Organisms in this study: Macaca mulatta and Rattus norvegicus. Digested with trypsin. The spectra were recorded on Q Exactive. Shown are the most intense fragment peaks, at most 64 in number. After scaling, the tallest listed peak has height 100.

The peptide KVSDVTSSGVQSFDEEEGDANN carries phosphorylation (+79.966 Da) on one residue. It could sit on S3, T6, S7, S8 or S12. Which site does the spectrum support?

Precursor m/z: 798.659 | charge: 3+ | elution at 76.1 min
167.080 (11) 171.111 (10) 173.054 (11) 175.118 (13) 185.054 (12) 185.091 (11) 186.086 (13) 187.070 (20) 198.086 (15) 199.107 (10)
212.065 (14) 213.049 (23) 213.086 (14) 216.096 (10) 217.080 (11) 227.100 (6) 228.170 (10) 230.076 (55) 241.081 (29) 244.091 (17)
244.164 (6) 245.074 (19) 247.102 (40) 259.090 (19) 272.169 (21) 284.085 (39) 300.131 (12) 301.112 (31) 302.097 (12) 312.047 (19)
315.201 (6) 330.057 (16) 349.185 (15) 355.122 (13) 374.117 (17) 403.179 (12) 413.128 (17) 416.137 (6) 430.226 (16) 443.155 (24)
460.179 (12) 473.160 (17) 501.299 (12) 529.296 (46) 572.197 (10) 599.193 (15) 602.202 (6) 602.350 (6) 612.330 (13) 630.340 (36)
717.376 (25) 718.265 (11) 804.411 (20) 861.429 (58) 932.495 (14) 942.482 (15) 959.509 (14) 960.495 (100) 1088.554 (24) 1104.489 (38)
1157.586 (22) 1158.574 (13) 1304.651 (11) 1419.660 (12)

On the basis of b9 at 861.429, b10 at 960.495 and b11 at 1088.554, the site that fits is S12, not S8. Modification at S12 explains b7 at 717.376, b9 at 861.429 and b10 at 960.495; modification at S7 does not. S12 accounts for b6 at 630.340, b9 at 861.429 and b10 at 960.495, which T6 cannot do. The site is S12, that is, KVSDVTSSGVQS[+79.9663]FDEEEGDANN.

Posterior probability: 99%
Peaks accounted for: 960.495 b10, 861.429 b9, 230.076 y2-NH3, 529.296 b5, 247.102 y2, 284.085 int EGD-H2O, 630.340 b6, 301.112 y3-NH3, 241.081 int EE-H2O, 717.376 b7, 1088.554 b11, 187.070 int EG, 804.411 b8, 259.090 int EE, 245.074 int DE, 473.160 y5-NH3, 244.091 int GDA, 374.117 int DEE, 430.226 b4, 942.482 b10-H2O, 932.495 a10, 186.086 int AN, 612.330 b6-H2O, 501.299 a5, 1419.660 b14-H3PO4, 300.131 y3-H2O, 302.097 int EGD, 403.179 int SDVT, 173.054 int GD, 1304.651 b13-H3PO4, 217.080 int DE-CO, 228.170 b2, 315.201 b3, 602.202 y6-NH3, 602.350 a6, 416.137 y4-NH3